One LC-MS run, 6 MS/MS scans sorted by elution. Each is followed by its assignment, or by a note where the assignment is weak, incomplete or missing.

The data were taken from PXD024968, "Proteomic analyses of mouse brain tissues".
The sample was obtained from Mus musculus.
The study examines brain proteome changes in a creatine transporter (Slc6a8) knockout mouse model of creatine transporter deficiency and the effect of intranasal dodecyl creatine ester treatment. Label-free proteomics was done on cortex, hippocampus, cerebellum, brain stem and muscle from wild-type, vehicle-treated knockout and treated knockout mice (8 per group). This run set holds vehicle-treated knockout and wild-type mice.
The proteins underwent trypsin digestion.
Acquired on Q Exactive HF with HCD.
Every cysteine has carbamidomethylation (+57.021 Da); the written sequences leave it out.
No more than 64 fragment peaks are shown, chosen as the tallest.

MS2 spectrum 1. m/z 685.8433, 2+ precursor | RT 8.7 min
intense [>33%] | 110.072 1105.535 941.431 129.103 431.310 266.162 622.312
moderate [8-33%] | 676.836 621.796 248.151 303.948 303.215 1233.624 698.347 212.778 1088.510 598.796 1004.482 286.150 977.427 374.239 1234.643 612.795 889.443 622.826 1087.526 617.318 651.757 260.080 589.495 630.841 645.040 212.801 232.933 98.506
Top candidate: HKTDLNHENLK and a sodium ion in place of a proton (+21.982 Da), position not fixed by the fragments 0.90
Ions assigned:
imm(H): 110.07
y1-H2O: 129.10
b2-H2O: 248.15
b2: 266.16
y3: 374.24
b10^2+: 612.80
y10^2+: 617.32
precursor-H2O^2+: 676.84
y7: 889.44
y8: 1004.48
y9-H2O: 1087.53
y9-NH3: 1088.51
y9: 1105.54
y10: 1233.62

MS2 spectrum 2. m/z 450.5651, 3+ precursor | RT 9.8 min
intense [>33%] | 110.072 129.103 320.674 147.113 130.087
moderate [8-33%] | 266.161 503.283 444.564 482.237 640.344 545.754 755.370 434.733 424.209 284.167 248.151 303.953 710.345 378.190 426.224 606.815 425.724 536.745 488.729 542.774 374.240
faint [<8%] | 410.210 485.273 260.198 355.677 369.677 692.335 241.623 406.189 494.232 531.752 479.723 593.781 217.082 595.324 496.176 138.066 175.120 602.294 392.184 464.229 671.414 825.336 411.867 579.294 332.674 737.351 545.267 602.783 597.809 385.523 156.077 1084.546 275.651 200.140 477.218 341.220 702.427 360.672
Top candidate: HKTDLN[Deamidated]HENLK 0.99
Elemental formula: C57H92N18O20
Calculated mass: 1348.6735 Da
Explained intensity: 83%
Order not shown by the fragments: T3-D4
Ions assigned:
imm(H): 110.07
y1-H2O: 129.10
y1-NH3: 130.09
y1: 147.11
TD internal: 217.08
b4^2+: 241.62
b2-H2O: 248.15
y2: 260.20
b2: 266.16
y5^2+: 320.67
b6^2+: 355.68
y6-NH3^2+: 369.68
y3: 374.24
y6^2+: 378.19
b7^2+: 424.21
y7-H2O^2+: 425.72
y7-NH3^2+: 426.22
y7^2+: 434.73
precursor-H2O^3+: 444.56
b4-H2O: 464.23
b8-H2O^2+: 479.72
b4: 482.24
y4-H2O: 485.27
b8^2+: 488.73
N[Deamidated]HEN internal: 496.18
y4: 503.28
b9-H2O^2+: 536.75
y9^2+: 542.77
b9^2+: 545.75
b10-NH3^2+: 593.78
b5: 595.32
y10-H2O^2+: 597.81
b10^2+: 602.29
y10^2+: 606.82
y5: 640.34
b6-H2O: 692.34
b6: 710.35
y6-H2O: 737.35
y6: 755.37

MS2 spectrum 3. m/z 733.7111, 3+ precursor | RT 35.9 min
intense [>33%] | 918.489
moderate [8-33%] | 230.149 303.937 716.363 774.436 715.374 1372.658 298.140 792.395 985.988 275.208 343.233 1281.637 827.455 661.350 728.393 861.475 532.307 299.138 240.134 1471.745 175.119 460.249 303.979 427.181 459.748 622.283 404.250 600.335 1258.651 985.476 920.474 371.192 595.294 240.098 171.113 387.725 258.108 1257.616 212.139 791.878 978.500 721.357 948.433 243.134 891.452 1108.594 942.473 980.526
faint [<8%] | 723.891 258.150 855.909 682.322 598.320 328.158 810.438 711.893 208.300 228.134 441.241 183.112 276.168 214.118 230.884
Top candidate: TKLEQQVDD[Dehydrated]LEGSLEQEKK 0.55; TKLEQQVDDLE[Dehydrated]GSLEQEKK 0.30; TKLEQQVD[Dehydrated]DLEGSLEQEKK 0.05
Ions assigned, assuming the first:
b2-H2O: 212.14
QV internal: 228.13
b2: 230.15
EQ-H2O internal: 240.10
LE internal: 243.13
EQ internal: 258.11
y2: 275.21
b3: 343.23
LEQ internal: 371.19
y6^2+: 387.73
y3: 404.25
y8^2+: 459.75
y8^2+ M+1: 460.25
y4: 532.31
b5: 600.34
y5: 661.35
b6: 728.39
y6: 774.44
y14-NH3^2+: 791.88
b7-NH3: 810.44
b7: 827.46
y15-NH3^2+: 855.91
y7: 861.48
y8: 918.49
b11: 1281.64
y12: 1372.66

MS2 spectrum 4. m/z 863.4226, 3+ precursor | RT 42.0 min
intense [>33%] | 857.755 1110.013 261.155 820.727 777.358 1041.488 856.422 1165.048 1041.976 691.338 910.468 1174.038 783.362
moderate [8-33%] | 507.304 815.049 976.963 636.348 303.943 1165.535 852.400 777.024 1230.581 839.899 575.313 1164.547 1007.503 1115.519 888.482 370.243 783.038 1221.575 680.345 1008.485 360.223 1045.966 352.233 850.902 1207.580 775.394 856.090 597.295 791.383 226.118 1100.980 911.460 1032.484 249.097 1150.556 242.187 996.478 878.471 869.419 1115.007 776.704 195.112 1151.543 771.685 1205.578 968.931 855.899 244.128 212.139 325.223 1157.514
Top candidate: KIQHELEEAEERADIAESQVNK with a sodium ion in place of a proton (+21.982 Da); the site is not settled 0.45; KLQHELEEAEERADIAESQVNK plus a sodium ion in place of a proton (+21.982 Da), site not determined 0.45
Ions assigned, assuming the first:
b2: 242.19
y2-NH3: 244.13
y2: 261.16
b3-H2O: 352.23
y3: 360.22
b3: 370.24
b4: 507.30
y5: 575.31
b5: 636.35
y12^2+: 691.34
y7: 775.39
y14^2+: 791.38
y21^3+: 820.73
b14^2+: 850.90
y15^2+: 855.90
precursor-NH3^3+: 857.76
b7: 878.47
y8: 888.48
y17^2+: 976.96
b8: 1007.50
y18-H2O^2+: 1032.48
y18^2+: 1041.49
b18-H2O^2+: 1041.98
y19^2+: 1110.01
b19^2+: 1115.01
b20^2+: 1164.55
y20-H2O^2+: 1165.05
y20-NH3^2+: 1165.54
y20^2+: 1174.04
b10: 1207.58
b21^2+: 1221.58
y21^2+: 1230.58

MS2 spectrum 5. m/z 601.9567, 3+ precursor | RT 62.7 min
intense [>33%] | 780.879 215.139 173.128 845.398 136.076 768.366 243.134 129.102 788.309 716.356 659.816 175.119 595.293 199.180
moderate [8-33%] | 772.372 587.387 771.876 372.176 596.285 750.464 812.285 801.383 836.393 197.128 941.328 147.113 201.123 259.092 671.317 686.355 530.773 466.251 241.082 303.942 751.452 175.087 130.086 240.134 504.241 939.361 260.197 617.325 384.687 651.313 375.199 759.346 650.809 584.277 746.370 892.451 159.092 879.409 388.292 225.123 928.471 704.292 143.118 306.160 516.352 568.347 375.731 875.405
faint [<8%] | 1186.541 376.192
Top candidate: SIDDLEDELYAQKLK and an aluminium ion in place of three protons (+23.958 Da), position not fixed by the fragments 0.75
Ions assigned:
y1-H2O: 129.10
y1-NH3: 130.09
imm(Y): 136.08
y1: 147.11
a2: 173.13
b2: 201.12
y2: 260.20
y6^2+: 375.73
y3: 388.29
y4: 516.35
y5: 587.39
precursor-NH3^3+: 596.29
y6: 750.46
b7: 812.29
b8: 941.33

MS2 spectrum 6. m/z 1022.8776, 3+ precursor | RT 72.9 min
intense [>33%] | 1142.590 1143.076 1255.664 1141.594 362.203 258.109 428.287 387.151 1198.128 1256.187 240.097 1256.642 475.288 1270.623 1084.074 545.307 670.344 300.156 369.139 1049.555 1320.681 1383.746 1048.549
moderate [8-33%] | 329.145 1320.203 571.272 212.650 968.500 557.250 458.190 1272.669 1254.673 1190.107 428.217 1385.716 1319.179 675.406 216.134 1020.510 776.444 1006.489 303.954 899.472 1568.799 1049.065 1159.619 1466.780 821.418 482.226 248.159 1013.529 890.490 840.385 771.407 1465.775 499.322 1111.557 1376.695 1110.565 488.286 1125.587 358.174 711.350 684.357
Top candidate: VAEQELLDASERVQLLH[Oxidation]TQNTSLINTK 0.70
Ions assigned:
y2: 248.16
b3: 300.16
AEQ internal: 329.15
y3: 362.20
EQE-H2O internal: 369.14
EQE internal: 387.15
b4: 428.22
AEQE internal: 458.19
y4: 475.29
b5: 557.25
b6: 670.34
y6: 675.41
y12-H2O^2+: 684.36
y7: 776.44
y8: 890.49
y18^2+: 1049.56
y20^2+: 1142.59
y22^2+: 1255.66
y11: 1272.67
y23^2+: 1320.20
y12: 1385.72
b14: 1568.80